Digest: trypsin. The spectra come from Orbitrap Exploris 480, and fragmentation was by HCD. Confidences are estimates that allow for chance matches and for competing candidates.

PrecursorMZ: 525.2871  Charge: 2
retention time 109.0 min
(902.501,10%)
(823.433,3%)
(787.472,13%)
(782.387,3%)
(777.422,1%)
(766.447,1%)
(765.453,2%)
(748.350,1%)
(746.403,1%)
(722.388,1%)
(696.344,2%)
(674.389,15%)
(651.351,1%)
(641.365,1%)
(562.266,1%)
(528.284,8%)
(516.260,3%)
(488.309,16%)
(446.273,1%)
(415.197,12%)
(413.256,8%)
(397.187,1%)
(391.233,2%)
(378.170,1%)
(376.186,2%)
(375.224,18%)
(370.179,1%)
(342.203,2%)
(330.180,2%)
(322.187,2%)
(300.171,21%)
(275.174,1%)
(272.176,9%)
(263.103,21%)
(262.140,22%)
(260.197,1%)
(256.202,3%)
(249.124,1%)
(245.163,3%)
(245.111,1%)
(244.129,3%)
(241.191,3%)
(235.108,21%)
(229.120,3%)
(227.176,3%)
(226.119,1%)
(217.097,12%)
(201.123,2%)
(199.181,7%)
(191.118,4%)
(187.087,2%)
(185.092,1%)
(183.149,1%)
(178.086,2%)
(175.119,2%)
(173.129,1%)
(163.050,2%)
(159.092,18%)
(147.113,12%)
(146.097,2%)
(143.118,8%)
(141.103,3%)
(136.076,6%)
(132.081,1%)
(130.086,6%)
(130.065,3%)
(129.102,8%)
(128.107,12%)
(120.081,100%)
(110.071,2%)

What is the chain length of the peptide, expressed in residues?
Peptide length = 8 residues.

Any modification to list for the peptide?
Negative.

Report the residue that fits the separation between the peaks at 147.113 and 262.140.
The difference is 115.027, which corresponds to aspartate (D), residue mass 115.027.

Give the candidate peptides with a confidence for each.
FDLWLIDK
Conf.: 99%

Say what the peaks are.
| m/z | ion |
|---|---|
| 120.081 | imm. F |
| 129.102 | y(1)-18 |
| 130.086 | y(1)-17 |
| 147.113 | y(1) |
| 159.092 | imm. W |
| 199.181 | internal LI-28 |
| 201.123 | internal DL-28 |
| 227.176 | internal LI |
| 229.120 | internal DL |
| 235.108 | a(2) |
| 244.129 | y(2)-18 |
| 245.111 | y(2)-17 |
| 262.140 | y(2) |
| 263.103 | b(2) |
| 272.176 | internal LW-28 |
| 300.171 | internal LW |
| 342.203 | internal LID |
| 375.224 | y(3) |
| 376.186 | b(3) |
| 413.256 | internal LWL |
| 415.197 | internal DLW |
| 488.309 | y(4) |
| 528.284 | internal DLWL |
| 562.266 | b(4) |
| 674.389 | y(5) |
| 787.472 | y(6) |
| 902.501 | y(7) |

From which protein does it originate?
Coiled-coil domain-containing protein 43 (A0A8R2AQ32), residues 6 to 13.